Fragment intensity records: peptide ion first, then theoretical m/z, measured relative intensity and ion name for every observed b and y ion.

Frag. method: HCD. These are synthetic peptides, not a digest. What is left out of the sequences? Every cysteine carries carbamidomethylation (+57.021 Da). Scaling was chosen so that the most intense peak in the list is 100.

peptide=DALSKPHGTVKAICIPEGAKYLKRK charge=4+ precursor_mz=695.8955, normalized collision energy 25
BEGIN PEAKS
pic 147.11 intensité 21 "y1"
pic 187.07 intensité 26 "b2"
pic 300.16 intensité 15 "b3"
pic 387.19 intensité 16 "b4"
pic 482.31 intensité 18 "y8^2+"
pic 567.82 intensité 29 "b11^2+"
pic 592.35 intensité 10 "y15^3+"
pic 595.36 intensité 32 "y10^2+"
pic 603.34 intensité 18 "b12^2+"
pic 659.88 intensité 21 "b13^2+"
pic 678.06 intensité 9 "y18^3+"
pic 707.46 intensité 16 "y5"
pic 731.91 intensité 27 "y12^2+"
pic 739.89 intensité 14 "b14^2+"
pic 749.39 intensité 10 "b7"
pic 756.10 intensité 100 "y20^3+"
pic 788.46 intensité 20 "y13^2+"
pic 796.43 intensité 32 "b15^2+"
pic 798.80 intensité 20 "y21^3+"
pic 823.97 intensité 53 "y14^2+"
pic 827.81 intensité 65 "y22^3+"
pic 865.50 intensité 22 "y23^3+"
pic 909.48 intensité 13 "b17^2+"
pic 1006.53 intensité 10 "b10"
pic 1189.71 intensité 11 "y10"
END PEAKS

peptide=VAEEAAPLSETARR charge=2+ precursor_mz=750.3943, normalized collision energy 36
BEGIN PEAKS
pic 171.11 intensité 64 "b2"
pic 175.12 intensité 71 "y1"
pic 300.16 intensité 45 "b3"
pic 331.22 intensité 2 "y2"
pic 429.20 intensité 28 "b4"
pic 465.26 intensité 95 "y8^2+"
pic 500.24 intensité 25 "b5"
pic 500.78 intensité 34 "y9^2+"
pic 503.30 intensité 22 "y4"
pic 536.30 intensité 74 "y10^2+"
pic 571.27 intensité 11 "b6"
pic 600.82 intensité 76 "y11^2+"
pic 632.35 intensité 2 "y5"
pic 665.34 intensité 42 "y12^2+"
pic 668.33 intensité 2 "b7"
pic 700.86 intensité 46 "y13^2+"
pic 719.38 intensité 18 "y6"
pic 832.46 intensité 9 "y7"
pic 929.52 intensité 100 "y8"
pic 1000.55 intensité 32 "y9"
pic 1071.59 intensité 21 "y10"
pic 1200.63 intensité 9 "y11"
pic 1325.67 intensité 15 "b13"
pic 1329.68 intensité 5 "y12"
END PEAKS

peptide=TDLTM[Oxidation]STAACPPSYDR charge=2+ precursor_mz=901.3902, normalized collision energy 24
BEGIN PEAKS
pic 175.12 intensité 5 "y1"
pic 290.15 intensité 2 "y2"
pic 330.17 intensité 5 "b3"
pic 431.21 intensité 4 "b4"
pic 453.21 intensité 3 "y3"
pic 578.25 intensité 5 "b5"
pic 637.29 intensité 5 "y5"
pic 665.28 intensité 4 "b6"
pic 734.35 intensité 100 "y6"
pic 736.81 intensité 2 "y13^2+"
pic 766.33 intensité 2 "b7"
pic 837.37 intensité 3 "b8"
pic 894.38 intensité 21 "y7"
pic 908.40 intensité 8 "b9"
pic 965.41 intensité 20 "y8"
pic 1036.45 intensité 15 "y9"
pic 1068.43 intensité 12 "b10"
pic 1137.50 intensité 6 "y10"
pic 1224.53 intensité 17 "y11"
pic 1371.57 intensité 6 "y12"
pic 1472.61 intensité 3 "y13"
END PEAKS

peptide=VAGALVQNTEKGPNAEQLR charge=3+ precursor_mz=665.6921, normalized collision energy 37
BEGIN PEAKS
pic 171.11 intensité 34 "b2"
pic 175.12 intensité 13 "y1"
pic 228.13 intensité 51 "b3"
pic 288.20 intensité 5 "y2"
pic 299.17 intensité 18 "b4"
pic 412.26 intensité 12 "b5"
pic 414.22 intensité 2 "y7^2+"
pic 416.26 intensité 13 "y3"
pic 442.73 intensité 1 "y8^2+"
pic 506.78 intensité 11 "y9^2+"
pic 511.32 intensité 1 "b6"
pic 545.30 intensité 7 "y4"
pic 571.30 intensité 2 "y10^2+"
pic 616.34 intensité 8 "y5"
pic 621.83 intensité 6 "y11^2+"
pic 678.85 intensité 10 "y12^2+"
pic 730.38 intensité 5 "y6"
pic 742.88 intensité 11 "y13^2+"
pic 792.41 intensité 21 "y14^2+"
pic 827.44 intensité 35 "y7"
pic 848.95 intensité 7 "y15^2+"
pic 884.46 intensité 100 "y8"
pic 884.47 intensité 100 "y16^2+"
pic 912.98 intensité 11 "y17^2+"
pic 948.50 intensité 7 "y18^2+"
pic 1012.55 intensité 30 "y9"
pic 1141.60 intensité 16 "y10"
pic 1242.64 intensité 14 "y11"
pic 1356.69 intensité 16 "y12"
pic 1484.75 intensité 10 "y13"
pic 1583.81 intensité 2 "y14"
END PEAKS

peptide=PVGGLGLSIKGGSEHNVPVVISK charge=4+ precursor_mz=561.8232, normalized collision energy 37
BEGIN PEAKS
pic 147.11 intensité 39 "y1"
pic 197.13 intensité 96 "b2"
pic 234.14 intensité 100 "y2"
pic 254.15 intensité 11 "b3"
pic 311.17 intensité 13 "b4"
pic 321.71 intensité 10 "y6^2+"
pic 347.23 intensité 49 "y3"
pic 371.25 intensité 5 "y7^2+"
pic 424.26 intensité 10 "b5"
pic 446.30 intensité 31 "y4"
pic 463.92 intensité 19 "b15^3+"
pic 481.28 intensité 12 "b6"
pic 484.27 intensité 3 "y14^3+"
pic 496.80 intensité 7 "y9^2+"
pic 501.94 intensité 43 "b16^3+"
pic 534.96 intensité 16 "b17^3+"
pic 545.37 intensité 8 "y5"
pic 550.98 intensité 2 "y16^3+"
pic 561.32 intensité 6 "y10^2+"
pic 567.31 intensité 4 "b18^3+"
pic 594.36 intensité 10 "b7"
pic 600.33 intensité 2 "b19^3+"
pic 607.68 intensité 4 "y18^3+"
pic 626.85 intensité 10 "b14^2+"
pic 633.35 intensité 6 "y12^2+"
pic 633.35 intensité 6 "b20^3+"
pic 642.42 intensité 99 "y6"
pic 661.86 intensité 13 "y13^2+"
pic 664.38 intensité 5 "y20^3+"
pic 681.39 intensité 12 "b8"
pic 683.39 intensité 9 "y21^3+"
pic 695.38 intensité 12 "b15^2+"
pic 716.41 intensité 3 "y22^3+"
pic 725.90 intensité 14 "y14^2+"
pic 741.49 intensité 13 "y7"
pic 752.40 intensité 14 "b16^2+"
pic 782.45 intensité 5 "y15^2+"
pic 794.48 intensité 3 "b9"
pic 801.93 intensité 17 "b17^2+"
pic 825.96 intensité 11 "y16^2+"
pic 850.46 intensité 2 "b18^2+"
pic 855.53 intensité 12 "y8"
pic 882.50 intensité 3 "y17^2+"
pic 911.02 intensité 5 "y18^2+"
pic 992.59 intensité 2 "y9"
pic 1322.71 intensité 3 "y13"
END PEAKS

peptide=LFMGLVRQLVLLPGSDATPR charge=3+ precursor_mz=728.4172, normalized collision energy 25
BEGIN PEAKS
pic 175.12 intensité 1 "y1"
pic 261.16 intensité 6 "b2"
pic 272.17 intensité 1 "y2"
pic 400.70 intensité 50 "y8^2+"
pic 444.26 intensité 2 "y4"
pic 457.24 intensité 7 "y9^2+"
pic 473.27 intensité 3 "b8^2+"
pic 529.81 intensité 11 "b9^2+"
pic 559.28 intensité 1 "y5"
pic 579.35 intensité 32 "b10^2+"
pic 635.89 intensité 24 "b11^2+"
pic 646.32 intensité 2 "y6"
pic 692.43 intensité 4 "b12^2+"
pic 703.34 intensité 5 "y7"
pic 800.39 intensité 100 "y8"
pic 896.53 intensité 3 "y17^2+"
pic 913.47 intensité 7 "y9"
pic 945.53 intensité 2 "b8"
pic 962.05 intensité 7 "y18^2+"
pic 1026.56 intensité 6 "y10"
pic 1058.62 intensité 3 "b9"
pic 1125.63 intensité 1 "y11"
pic 1157.69 intensité 9 "b10"
pic 1270.77 intensité 10 "b11"
pic 1383.85 intensité 12 "b12"
END PEAKS

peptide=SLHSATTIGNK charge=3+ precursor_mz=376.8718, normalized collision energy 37
BEGIN PEAKS
pic 131.08 intensité 4 "y2^2+"
pic 147.11 intensité 45 "y1"
pic 201.12 intensité 3 "b2"
pic 216.13 intensité 2 "y4^2+"
pic 261.16 intensité 26 "y2"
pic 318.18 intensité 100 "y3"
pic 338.18 intensité 46 "b3"
pic 425.21 intensité 23 "b4"
pic 431.26 intensité 31 "y4"
pic 496.25 intensité 10 "b5"
pic 521.29 intensité 2 "y10^2+"
pic 532.31 intensité 11 "y5"
pic 597.30 intensité 4 "b6"
END PEAKS